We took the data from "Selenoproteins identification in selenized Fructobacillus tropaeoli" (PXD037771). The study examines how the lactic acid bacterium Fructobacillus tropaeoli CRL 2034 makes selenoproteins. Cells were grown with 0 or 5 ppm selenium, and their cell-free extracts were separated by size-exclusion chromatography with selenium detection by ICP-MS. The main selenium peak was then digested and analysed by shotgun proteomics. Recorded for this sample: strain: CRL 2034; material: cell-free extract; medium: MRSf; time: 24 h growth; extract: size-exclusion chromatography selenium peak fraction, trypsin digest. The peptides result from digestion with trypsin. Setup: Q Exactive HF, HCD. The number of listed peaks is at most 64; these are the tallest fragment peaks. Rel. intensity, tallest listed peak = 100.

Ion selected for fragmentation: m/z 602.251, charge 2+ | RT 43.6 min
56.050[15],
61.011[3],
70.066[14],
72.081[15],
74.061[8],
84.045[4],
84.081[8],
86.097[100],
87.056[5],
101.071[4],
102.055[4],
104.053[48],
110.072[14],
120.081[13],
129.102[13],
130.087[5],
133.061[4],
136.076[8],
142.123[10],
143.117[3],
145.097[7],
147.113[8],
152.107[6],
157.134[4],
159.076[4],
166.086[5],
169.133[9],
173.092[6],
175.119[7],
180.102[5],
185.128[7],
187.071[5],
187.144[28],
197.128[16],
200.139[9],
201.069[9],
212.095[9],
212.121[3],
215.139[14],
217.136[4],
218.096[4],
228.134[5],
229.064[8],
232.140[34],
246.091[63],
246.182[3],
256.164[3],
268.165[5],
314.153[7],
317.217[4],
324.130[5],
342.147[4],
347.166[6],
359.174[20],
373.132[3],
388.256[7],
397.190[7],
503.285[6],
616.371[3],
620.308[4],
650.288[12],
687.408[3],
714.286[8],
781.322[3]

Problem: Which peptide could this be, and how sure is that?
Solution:
#1 MNLMGYM[+15.9949]N[+0.9840]GR (high, 98%)

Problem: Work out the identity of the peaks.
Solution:
mz,ion
86.10,immonium L/I
246.09,b2
104.05,immonium M
232.14,y2
359.17,b3
650.29,y6-CH4SO
200.14,internal-NL-CO
229.06,b2-NH3
136.08,immonium Y
714.29,y6
175.12,y1
347.17,y3
87.06,immonium N
228.13,internal-NL
218.10,a2
342.15,b3-NH3

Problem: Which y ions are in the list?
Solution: y1, y2, y3 and y6.